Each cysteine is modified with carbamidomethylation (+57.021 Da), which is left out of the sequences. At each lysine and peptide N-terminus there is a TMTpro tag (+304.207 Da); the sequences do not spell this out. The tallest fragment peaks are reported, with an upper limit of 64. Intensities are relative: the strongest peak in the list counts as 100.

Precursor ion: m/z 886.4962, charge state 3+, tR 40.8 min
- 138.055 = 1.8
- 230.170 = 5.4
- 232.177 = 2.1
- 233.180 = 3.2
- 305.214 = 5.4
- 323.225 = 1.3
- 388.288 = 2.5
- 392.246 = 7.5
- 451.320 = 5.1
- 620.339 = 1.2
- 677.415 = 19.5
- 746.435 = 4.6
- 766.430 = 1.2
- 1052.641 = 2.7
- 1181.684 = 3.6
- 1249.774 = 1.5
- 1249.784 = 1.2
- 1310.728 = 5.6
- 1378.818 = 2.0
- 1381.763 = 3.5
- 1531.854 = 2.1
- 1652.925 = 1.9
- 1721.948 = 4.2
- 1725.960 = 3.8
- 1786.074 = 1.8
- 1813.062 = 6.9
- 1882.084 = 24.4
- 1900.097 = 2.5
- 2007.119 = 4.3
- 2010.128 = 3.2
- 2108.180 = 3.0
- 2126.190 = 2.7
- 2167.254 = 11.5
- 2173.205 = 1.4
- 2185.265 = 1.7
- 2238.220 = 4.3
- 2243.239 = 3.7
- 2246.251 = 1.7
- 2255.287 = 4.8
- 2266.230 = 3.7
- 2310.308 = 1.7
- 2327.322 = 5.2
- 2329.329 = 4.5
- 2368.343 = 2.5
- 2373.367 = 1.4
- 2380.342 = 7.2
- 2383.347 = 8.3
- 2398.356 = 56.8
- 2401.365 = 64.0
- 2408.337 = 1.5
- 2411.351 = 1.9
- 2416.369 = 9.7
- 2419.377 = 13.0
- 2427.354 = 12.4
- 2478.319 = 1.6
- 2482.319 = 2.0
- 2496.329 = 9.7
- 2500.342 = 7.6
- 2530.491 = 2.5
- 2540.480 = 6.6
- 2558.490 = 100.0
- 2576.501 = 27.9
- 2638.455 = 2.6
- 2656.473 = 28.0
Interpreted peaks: whole tag 305.214, b1 392.246, y1 451.320, b3 620.339, y3 677.415, y4-H3PO4 746.435, b4 1052.641, b5 1181.684, y6-H3PO4 1249.774, b6 1310.728, y7-H3PO4 1378.818, b7 1381.763, y11 2266.230
Shortlist:
- SPMKEEAKS[Phospho]PEK - 90%
PTMs: phosphorylation on S9
Elemental formula: C89[13C]28H198N19[15N]8O36PS
Monoisotopic mass: 2656.4653 Da
Precursor mass error: +0.5 ppm
Matched intensity: 12%
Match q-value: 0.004
Precursor neutral mass: 2656.467 Da

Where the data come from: Sample from Rattus norvegicus. Sample conditions: material: hippocampus; time: aged (70 weeks old at start); tmt mix: ethanol gavage and water gavage rats; fraction: 3. The sample was digested using trypsin. These spectra were measured on Q Exactive HF.